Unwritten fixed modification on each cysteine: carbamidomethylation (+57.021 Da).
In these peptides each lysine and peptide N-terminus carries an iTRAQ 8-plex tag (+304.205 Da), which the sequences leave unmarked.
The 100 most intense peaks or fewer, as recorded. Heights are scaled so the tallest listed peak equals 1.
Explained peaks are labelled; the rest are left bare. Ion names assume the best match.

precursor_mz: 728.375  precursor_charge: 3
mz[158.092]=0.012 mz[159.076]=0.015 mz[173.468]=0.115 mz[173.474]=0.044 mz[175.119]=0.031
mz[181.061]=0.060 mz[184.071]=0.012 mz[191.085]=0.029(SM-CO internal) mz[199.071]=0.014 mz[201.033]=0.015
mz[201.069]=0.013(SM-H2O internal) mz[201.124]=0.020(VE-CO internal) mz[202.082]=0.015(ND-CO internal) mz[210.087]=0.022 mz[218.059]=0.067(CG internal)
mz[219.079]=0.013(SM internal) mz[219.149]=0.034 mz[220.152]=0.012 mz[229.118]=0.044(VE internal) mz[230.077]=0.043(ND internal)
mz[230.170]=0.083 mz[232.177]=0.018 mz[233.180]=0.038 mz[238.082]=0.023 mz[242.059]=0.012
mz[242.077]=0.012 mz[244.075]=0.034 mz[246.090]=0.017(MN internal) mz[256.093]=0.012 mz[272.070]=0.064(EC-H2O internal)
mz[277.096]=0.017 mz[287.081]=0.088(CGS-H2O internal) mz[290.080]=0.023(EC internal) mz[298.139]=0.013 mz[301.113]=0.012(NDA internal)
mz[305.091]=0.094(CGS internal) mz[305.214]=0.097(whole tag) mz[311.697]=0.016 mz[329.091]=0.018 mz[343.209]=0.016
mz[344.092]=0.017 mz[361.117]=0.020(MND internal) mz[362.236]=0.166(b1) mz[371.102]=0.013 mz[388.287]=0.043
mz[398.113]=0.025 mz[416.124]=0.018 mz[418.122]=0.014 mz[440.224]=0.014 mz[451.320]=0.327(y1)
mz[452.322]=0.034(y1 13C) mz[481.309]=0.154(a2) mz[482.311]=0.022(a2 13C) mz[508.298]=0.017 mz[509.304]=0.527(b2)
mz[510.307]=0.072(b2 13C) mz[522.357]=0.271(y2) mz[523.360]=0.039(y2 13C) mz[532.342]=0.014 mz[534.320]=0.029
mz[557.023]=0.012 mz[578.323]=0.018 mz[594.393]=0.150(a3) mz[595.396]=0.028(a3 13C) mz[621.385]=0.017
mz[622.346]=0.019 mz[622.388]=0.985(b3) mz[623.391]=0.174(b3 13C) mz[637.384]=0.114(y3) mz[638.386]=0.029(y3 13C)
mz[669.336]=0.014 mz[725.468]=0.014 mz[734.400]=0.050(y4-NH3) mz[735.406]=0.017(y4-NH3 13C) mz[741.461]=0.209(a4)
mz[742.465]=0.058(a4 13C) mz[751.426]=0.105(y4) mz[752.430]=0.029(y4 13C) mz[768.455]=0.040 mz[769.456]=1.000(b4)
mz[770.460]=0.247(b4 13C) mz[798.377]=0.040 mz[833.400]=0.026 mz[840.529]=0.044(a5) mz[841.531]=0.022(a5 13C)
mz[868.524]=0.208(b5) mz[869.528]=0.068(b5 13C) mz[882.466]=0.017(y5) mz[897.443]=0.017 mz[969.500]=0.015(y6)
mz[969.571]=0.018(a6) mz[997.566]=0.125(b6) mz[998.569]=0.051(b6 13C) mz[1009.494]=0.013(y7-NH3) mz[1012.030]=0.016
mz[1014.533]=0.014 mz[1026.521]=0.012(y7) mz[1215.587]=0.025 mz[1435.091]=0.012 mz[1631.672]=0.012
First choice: GFLFVECGSMNDAK (prob. 99%)
Molecular formula: C82[13C]14H151N23[15N]2O28S2; Cleavages seen: 13 of 13; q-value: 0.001; Protein match: Eukaryotic translation initiation factor 3 subunit B (PRT1, P06103); Taxon: Saccharomyces cerevisiae

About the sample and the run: The sample material stems from Saccharomyces cerevisiae. The digestion used trypsin. Fragment ions were generated by HCD.